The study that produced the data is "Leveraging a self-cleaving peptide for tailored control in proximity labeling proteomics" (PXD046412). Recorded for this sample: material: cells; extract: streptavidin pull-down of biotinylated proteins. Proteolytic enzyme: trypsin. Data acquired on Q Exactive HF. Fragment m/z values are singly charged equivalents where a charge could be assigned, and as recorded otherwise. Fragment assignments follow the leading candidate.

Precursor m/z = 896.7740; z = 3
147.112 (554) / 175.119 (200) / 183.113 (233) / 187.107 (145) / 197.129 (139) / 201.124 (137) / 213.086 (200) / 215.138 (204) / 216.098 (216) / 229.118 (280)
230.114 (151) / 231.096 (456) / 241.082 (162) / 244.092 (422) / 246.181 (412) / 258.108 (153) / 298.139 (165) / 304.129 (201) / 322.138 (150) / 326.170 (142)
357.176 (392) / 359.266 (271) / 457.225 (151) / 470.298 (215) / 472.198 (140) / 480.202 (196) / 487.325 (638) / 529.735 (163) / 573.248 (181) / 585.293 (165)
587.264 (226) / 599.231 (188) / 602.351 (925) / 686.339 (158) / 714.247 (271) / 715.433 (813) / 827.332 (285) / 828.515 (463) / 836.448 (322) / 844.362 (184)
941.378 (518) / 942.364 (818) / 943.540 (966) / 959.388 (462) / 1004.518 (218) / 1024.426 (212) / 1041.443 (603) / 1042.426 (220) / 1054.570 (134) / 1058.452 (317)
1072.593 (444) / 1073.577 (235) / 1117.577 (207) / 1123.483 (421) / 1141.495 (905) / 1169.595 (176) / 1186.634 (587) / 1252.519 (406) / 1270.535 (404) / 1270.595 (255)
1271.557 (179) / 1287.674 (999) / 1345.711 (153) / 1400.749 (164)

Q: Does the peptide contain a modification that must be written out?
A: No modification to report.

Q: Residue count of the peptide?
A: Number of residues: 23.

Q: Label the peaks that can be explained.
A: y_1 (147.112); y_2 (246.181); y_3 (359.266); y_4 (487.325); y_5 (602.351); y_6 (715.433); y_7 (828.515); y_8 (943.540); y_9 (1072.593); y_10 (1186.634); y_11 (1287.674); y_12 (1400.749); b_2 (258.108); b_7 (844.362); b_8 (959.388); b_8++ (480.202); b_9 (1058.452); b_9++ (529.735); y_4-NH3 (470.298); y_9-H2O (1054.570); y_10-NH3 (1169.595); b_2-NH3 (241.082); b_5-NH3 (599.231); b_6-NH3 (714.247); b_7-NH3 (827.332); b_8-H2O (941.378); b_8-NH3 (942.364); b_9-NH3 (1041.443); b_10-H2O (1141.495); b_11-H2O (1270.535); a_2 (230.114); internal VT-H2O (183.113); internal LT-H2O (197.129); internal VT (201.124); internal TE-H2O (213.086); internal LT (215.138); internal TN (216.098); internal DL (229.118); internal TE (231.096); internal NE (244.092); internal LDQ (357.176); internal DLLD (457.225)

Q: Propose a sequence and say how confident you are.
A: QEDKDDLDVTELTNEDLLDQLVK 0.99

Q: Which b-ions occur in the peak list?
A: b2, b7, b8 and b9.

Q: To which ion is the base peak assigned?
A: The ion observed at m/z 1287.674 is y_11. It represents the last 11 residues (TNEDLLDQLVK), charge 1+.

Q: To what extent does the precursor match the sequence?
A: theoretical_mz=896.7748; error=-0.9 ppm.

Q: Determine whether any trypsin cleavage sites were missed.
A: Missed cleavages: 1; C-terminal to K4.